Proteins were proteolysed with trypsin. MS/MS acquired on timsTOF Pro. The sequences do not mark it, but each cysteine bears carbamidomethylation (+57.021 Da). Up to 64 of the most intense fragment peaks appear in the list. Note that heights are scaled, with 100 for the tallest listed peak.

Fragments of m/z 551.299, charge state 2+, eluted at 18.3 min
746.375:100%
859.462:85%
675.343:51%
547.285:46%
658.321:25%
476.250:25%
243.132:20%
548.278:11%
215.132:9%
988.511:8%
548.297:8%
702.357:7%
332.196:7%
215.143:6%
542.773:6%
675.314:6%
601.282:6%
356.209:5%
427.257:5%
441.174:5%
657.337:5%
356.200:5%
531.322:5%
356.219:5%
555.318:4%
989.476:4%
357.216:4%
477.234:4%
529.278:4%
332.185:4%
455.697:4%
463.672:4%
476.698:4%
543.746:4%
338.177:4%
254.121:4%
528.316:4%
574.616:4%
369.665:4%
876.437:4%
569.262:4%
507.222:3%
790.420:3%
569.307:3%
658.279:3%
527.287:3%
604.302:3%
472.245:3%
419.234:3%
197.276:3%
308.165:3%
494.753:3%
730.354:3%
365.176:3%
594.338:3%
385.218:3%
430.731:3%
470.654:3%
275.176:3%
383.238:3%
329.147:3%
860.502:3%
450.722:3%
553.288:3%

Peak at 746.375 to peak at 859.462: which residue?
Measured gap 113.087 versus residue mass 113.084: a match to leucine or isoleucine (L/I).

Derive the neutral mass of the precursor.
1100.583 Da. Working: subtract the proton mass 1.00728 from the m/z, then multiply by 2.

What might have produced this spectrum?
{"LEIAQAGSGGAK": "99%"}

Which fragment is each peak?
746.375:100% y9
859.462:85% y10
675.343:51% y8
547.285:46% y7
658.321:25% y8-NH3
476.250:25% y6
243.132:20% b2
548.278:11% ?
215.132:9% ?
988.511:8% y11
548.297:8% ?
702.357:7% ?
332.196:7% y4
215.143:6% a2
542.773:6% ?
675.314:6% ?
601.282:6% ?
356.209:5% ?
427.257:5% b4
441.174:5% ?
657.337:5% y8-H2O
356.200:5% ?
531.322:5% ?
356.219:5% b3
555.318:4% b5
989.476:4% ?
357.216:4% ?
477.234:4% ?
529.278:4% y7-H2O
332.185:4% ?
455.697:4% ?
463.672:4% ?
476.698:4% ?
543.746:4% ?
338.177:4% y8^2
254.121:4% ?
528.316:4% ?
574.616:4% ?
369.665:4% ?
876.437:4% ?
569.262:4% ?
507.222:3% ?
790.420:3% ?
569.307:3% ?
658.279:3% ?
527.287:3% ?
604.302:3% ?
472.245:3% ?
419.234:3% ?
197.276:3% ?
308.165:3% ?
494.753:3% y11^2
730.354:3% ?
365.176:3% y9-NH3^2
594.338:3% ?
385.218:3% ?
430.731:3% ?
470.654:3% ?
275.176:3% y3
383.238:3% ?
329.147:3% ?
860.502:3% ?
450.722:3% ?
553.288:3% ?

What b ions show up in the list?
b2, b3, b4 and b5.

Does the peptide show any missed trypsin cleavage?
None present.

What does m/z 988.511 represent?
The m/z 988.511 peak is y11, meaning the last 11 residues (EIAQAGSGGAK), charge 1+.

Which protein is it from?
Putative auto-transporter adhesin head GIN domain-containing protein (CCNA_01303, A0A0H3C707), residues 151 to 162.